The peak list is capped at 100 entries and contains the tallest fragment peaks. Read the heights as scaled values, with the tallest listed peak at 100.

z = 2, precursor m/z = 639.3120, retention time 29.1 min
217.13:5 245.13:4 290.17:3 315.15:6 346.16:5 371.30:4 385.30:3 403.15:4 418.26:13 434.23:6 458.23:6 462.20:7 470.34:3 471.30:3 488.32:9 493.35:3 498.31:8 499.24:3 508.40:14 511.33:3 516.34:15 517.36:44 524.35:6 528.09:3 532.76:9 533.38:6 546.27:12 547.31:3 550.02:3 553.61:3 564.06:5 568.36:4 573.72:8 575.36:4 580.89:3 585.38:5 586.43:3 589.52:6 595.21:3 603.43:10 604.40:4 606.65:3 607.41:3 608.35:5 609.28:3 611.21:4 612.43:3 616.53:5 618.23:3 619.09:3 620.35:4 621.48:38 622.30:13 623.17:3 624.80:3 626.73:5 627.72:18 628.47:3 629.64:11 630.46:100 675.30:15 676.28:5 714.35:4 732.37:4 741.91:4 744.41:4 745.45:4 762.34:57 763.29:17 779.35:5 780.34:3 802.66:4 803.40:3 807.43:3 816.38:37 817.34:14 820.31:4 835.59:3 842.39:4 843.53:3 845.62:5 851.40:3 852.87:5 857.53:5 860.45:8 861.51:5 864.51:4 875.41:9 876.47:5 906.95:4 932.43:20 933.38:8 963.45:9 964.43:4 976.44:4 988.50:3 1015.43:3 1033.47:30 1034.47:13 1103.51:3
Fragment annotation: 630.46 precursor-18^2 | 762.34 y7 | 517.36 y10^2 | 1033.47 y10 | 932.43 y9 | 763.29 y7+i | 675.30 y6 | 516.34 b5 | 508.40 y10-18^2 | 418.26 y4 | 1034.47 y10+i | 546.27 y5 | 603.43 b6 | 488.32 a5 | 875.41 y8 | 933.38 y9+i | 860.45 b8 | 498.31 b5-18 | 217.13 a2 | 346.16 b3 | 585.38 b6-18 | 676.28 y6+i | 876.47 y8+i | 861.51 b8+i | 842.39 b8-18 | 732.37 b7 | 604.40 b6+i | 245.13 b2 | 744.41 y7-18 | 714.35 b7-18 | 403.15 b4 | 988.50 b10 | 499.24 b5-18+i | 547.31 y5+i | 290.17 y2 | 1103.51 b11 | 843.53 b8-18+i
Shortlist:
1. MLTGLSEQGADR	99%
Modified residues: none
Theoretical neutral mass: 1276.6082 Da
Precursor error: +1.0 ppm
Intensity explained: 57%
Bonds covered: 9 of 11
Protein's organism: Chlamydomonas reinhardtii
Observed mass: 1276.609 Da
Order not shown by the fragments: M1-L2, G9-A10

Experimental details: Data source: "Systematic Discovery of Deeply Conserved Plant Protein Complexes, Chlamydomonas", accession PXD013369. Organism: Chlamydomonas reinhardtii. Recorded for this sample: run type: fraction series; material: whole cells; fraction: 50. The proteins had been digested by trypsin. Acquired with CID fragmentation. Fragment m/z values are accurate only to about 0.5.